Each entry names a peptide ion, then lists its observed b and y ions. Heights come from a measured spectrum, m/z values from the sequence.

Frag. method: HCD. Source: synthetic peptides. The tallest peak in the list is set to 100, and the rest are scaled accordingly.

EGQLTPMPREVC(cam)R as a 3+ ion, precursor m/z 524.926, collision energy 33
175.119 4 y1
315.130 5 b3
408.711 8 y6^2+
434.218 2 y3
474.231 5 y7^2+
522.758 100 y8^2+
573.281 52 y9^2+
629.823 39 y10^2+
693.853 6 y11^2+
722.363 5 y12^2+

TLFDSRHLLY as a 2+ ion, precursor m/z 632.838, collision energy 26
182.081 19 y1
215.139 33 b2
295.165 22 y2
362.207 4 b3
394.724 1 y6^2+
408.249 2 y3
429.217 21 b7^2+
452.238 2 y7^2+
477.234 5 b4
485.759 81 b8^2+
525.772 52 y8^2+
542.301 100 b9^2+
545.308 4 y4
582.314 12 y9^2+
701.409 2 y5
720.367 5 b6
788.441 18 y6
857.426 25 b7
903.468 30 y7
970.510 29 b8
1050.537 78 y8

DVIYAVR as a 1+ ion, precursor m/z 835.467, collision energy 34
175.119 92 y1
215.103 35 b2
274.187 11 y2
328.187 84 b3
345.224 12 y3
491.250 62 b4
508.288 7 y4
562.287 29 b5
621.372 3 y5
661.356 5 b6
720.440 100 y6